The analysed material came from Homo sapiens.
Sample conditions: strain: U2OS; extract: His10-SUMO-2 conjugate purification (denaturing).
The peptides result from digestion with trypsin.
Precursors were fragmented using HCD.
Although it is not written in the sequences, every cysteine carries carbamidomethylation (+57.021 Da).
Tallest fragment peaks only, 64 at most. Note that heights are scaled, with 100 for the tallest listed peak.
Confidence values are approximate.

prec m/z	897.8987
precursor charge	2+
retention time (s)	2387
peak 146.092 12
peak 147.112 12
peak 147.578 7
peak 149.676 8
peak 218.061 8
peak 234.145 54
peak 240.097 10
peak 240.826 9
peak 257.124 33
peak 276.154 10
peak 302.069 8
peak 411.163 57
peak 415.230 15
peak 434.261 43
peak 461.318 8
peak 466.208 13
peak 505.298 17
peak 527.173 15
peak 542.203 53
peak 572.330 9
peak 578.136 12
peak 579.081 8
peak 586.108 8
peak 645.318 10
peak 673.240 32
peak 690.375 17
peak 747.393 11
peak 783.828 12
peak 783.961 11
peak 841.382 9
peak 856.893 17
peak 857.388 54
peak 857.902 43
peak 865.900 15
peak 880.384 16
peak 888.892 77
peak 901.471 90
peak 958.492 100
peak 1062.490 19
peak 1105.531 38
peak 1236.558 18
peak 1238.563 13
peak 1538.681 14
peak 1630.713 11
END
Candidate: QQGGGMMM[Oxidation]GPGGGGAASLSK
P(correct): 99%
Modified residues: oxidation on M8
Mass error: -1.7 ppm
Bond coverage: 11 of 19
Species: Homo sapiens
Measured neutral mass: 1793.783 Da
Order not shown by the fragments: G3-M6, P10-G11, G13-A15, S17-L18
Matched peaks: 147.112 y1 | 234.145 y2 | 240.097 b2-NH3 | 257.124 b2 | 411.163 b5-NH3 | 434.261 y4 | 505.298 y5 | 542.203 b6-NH3 | 673.240 b7-NH3 | 690.375 y8 | 747.393 y9 | 865.900 precursor-CH4SO^2 | 888.892 precursor-H2O^2 | 901.471 y11 | 958.492 y12 | 1105.531 y13 | 1236.558 y14 | 1538.681 y18